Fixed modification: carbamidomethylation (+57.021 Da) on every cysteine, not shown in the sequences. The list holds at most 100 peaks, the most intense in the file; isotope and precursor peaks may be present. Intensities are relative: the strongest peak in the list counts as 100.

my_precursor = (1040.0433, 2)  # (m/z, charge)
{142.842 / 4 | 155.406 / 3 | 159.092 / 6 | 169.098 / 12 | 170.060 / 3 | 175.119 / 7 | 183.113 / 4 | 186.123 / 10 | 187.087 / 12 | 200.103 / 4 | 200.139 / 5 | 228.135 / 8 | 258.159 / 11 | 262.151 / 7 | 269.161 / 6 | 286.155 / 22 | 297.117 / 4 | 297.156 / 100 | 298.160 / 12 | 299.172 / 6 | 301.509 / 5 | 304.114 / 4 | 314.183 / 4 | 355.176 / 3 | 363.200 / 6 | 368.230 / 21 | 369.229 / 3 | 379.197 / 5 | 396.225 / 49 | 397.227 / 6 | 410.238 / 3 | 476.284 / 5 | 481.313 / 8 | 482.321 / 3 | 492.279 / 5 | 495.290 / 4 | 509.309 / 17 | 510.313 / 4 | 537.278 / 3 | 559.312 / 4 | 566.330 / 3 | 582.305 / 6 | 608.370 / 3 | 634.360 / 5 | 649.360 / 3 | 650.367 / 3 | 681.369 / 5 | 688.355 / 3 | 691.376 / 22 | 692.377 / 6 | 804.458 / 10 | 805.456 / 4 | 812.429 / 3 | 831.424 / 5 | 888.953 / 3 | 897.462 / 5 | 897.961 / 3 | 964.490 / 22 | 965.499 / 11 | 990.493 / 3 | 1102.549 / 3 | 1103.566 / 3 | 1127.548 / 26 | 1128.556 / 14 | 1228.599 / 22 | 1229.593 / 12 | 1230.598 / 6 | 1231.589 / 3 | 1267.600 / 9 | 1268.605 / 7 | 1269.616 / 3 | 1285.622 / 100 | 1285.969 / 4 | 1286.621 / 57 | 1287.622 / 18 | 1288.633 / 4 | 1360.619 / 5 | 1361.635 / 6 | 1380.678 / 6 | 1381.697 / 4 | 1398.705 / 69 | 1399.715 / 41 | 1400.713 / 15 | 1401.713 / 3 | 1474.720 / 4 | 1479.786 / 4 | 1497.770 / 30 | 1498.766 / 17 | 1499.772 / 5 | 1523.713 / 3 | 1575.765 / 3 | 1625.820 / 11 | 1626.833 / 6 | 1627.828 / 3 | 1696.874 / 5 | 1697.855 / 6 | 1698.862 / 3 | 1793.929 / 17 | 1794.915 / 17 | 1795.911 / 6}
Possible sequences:
#1 VWPAQVLGTYCLGGTLTSR [99%]
Mods: only the fixed ones; Calculated mass: 2078.0619 Da; From protein: Insulinase family protein (OGH68_27900, A0ABY6IIH3); Location: 274-292; Taxon: Streptomyces peucetius; Precursor neutral mass: 2078.072 Da
Peak assignments:
- 175.119: y1
- 262.151: y2
- 363.200: y3
- 476.284: y4
- 634.360: y6
- 691.376: y7
- 804.458: y8
- 964.490: y9
- 1127.548: y10
- 1228.599: y11
- 1285.622: y12
- 1398.705: y13
- 1497.770: y14
- 1625.820: y15
- 1696.874: y16
- 1793.929: y17
- 897.462: y17 2+
- 286.155: b2
- 582.305: b5
- 681.369: b6
- 1267.600: y12-H2O
- 888.953: y17-NH3 2+
- 258.159: a2
- 169.098: internal PA
- 200.103: internal AQ
- 200.139: internal QV-CO
- 228.135: internal QV
- 297.156: internal PAQ
- 299.172: internal AQV
- 355.176: internal WPA
- 396.225: internal PAQV
- 509.309: internal PAQVL
- 566.330: internal PAQVLG
- 159.092: immonium W
- 298.160: internal PAQ iso1
- 397.227: internal PAQV iso1
- 510.313: internal PAQVL iso1
- 692.377: y7 iso1
- 805.456: y8 iso1
- 897.961: y17 2+ iso1
- 965.499: y9 iso1
- 1128.556: y10 iso1
- 1229.593: y11 iso1
- 1230.598: y11 iso2
- 1268.605: y12-H2O iso1
- 1269.616: y12-H2O iso2
- 1286.621: y12 iso1
- 1287.622: y12 iso2
- 1288.633: y12 iso3
- 1399.715: y13 iso1
- 1400.713: y13 iso2
- 1401.713: y13 iso3
- 1498.766: y14 iso1
- 1499.772: y14 iso2
- 1626.833: y15 iso1
- 1627.828: y15 iso2

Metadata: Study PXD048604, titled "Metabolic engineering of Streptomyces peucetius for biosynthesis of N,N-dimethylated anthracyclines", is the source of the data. In terms of species, the sample is from Streptomyces peucetius subsp. caesius. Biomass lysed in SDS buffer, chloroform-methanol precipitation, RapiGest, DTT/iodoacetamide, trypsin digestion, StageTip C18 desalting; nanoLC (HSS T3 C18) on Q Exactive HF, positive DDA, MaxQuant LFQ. Protein digestion was performed with trypsin. MS instrument: Q Exactive HF | fragmentation: HCD.